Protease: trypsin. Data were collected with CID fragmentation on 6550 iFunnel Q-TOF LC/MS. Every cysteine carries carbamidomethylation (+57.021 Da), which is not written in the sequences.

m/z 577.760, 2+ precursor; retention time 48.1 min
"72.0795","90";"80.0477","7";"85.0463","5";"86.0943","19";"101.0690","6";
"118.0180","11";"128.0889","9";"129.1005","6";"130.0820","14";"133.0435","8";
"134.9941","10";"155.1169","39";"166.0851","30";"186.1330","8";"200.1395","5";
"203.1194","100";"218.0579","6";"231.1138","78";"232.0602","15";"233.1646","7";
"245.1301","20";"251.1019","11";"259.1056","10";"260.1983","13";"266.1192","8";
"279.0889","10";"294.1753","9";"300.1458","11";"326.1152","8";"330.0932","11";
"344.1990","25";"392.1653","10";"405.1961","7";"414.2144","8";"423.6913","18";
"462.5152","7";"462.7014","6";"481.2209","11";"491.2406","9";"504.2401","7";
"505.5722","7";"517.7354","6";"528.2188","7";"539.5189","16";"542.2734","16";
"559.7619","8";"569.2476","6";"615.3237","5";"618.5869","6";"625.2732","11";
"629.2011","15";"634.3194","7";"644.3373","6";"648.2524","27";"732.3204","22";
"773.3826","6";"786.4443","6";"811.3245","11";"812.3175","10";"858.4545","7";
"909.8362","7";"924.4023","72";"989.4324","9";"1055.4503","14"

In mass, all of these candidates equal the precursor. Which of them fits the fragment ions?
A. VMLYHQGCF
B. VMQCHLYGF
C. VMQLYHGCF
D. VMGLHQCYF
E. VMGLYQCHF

VMLYHQGCF, candidate A.

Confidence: confident, 98%
Peak assignments: 166.0851 (y1) | 326.1152 (y2) | 648.2524 (y5) | 811.3245 (y6) | 924.4023 (y7) | 462.7014 (y7^2+) | 1055.4503 (y8) | 528.2188 (y8^2+) | 231.1138 (b2) | 344.1990 (b3) | 989.4324 (b8) | 203.1194 (a2) | 569.2476 (p-NH3^2+) | 218.0579 (int(GC)) | 245.1301 (int(ML)) | 414.2144 (int(LYH)) | 542.2734 (int(LYHQ)) | 72.0795 (Imm-V) | 86.0943 (Imm-L/I) | 101.0690 (Imm-Q) | 133.0435 (Imm-C(cam))